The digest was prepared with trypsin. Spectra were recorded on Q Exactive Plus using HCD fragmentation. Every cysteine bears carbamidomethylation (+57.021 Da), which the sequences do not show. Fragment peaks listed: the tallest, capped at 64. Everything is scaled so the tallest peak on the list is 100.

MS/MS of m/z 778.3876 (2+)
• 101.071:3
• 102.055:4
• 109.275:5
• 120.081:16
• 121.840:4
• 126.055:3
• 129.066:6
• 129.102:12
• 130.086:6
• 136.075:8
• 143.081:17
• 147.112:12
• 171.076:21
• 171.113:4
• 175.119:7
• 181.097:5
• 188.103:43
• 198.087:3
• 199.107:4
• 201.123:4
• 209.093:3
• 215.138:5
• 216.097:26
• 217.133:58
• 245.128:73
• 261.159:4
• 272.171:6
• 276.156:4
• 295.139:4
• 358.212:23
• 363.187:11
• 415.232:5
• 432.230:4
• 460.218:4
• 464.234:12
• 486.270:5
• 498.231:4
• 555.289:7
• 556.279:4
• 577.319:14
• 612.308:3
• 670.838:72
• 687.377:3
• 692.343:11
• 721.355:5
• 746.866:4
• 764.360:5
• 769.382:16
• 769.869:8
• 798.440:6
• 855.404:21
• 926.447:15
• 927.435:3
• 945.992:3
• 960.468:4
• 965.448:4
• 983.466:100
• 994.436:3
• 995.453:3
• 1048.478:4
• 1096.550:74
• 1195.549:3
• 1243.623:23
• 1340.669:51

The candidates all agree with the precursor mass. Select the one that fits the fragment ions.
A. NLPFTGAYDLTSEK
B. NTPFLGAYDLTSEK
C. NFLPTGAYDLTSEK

The peptide is NTPFLGAYDLTSEK (B).

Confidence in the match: high
Assigned peaks:
y9: 983.47
y10: 1096.55
int PF: 245.13
y12++: 670.84
int PF-CO: 217.13
y12: 1340.67
a2: 188.10
b2: 216.10
y11: 1243.62
int PFL: 358.21
y7: 855.40
parent-H2O++: 769.38
imm(F): 120.08
y8: 926.45
y5: 577.32
y4: 464.23
y1: 147.11
y1-H2O: 129.10
y6: 692.34
y3: 363.19
imm(Y): 136.08
parent-NH3++: 769.87
b5-H2O: 555.29
int GA: 129.07
y1-NH3: 130.09
int PFLGA: 486.27
int TP-H2O: 181.10
y13++: 721.36
int PFLG: 415.23
int LT: 215.14
b3-H2O: 295.14
int FL: 261.16
y9-H2O: 965.45
imm(E): 102.06
int TP: 199.11
int LG: 171.11
b4: 460.22
y2: 276.16
b5-NH3: 556.28
b2-H2O: 198.09
b6-H2O: 612.31
int GA-CO: 101.07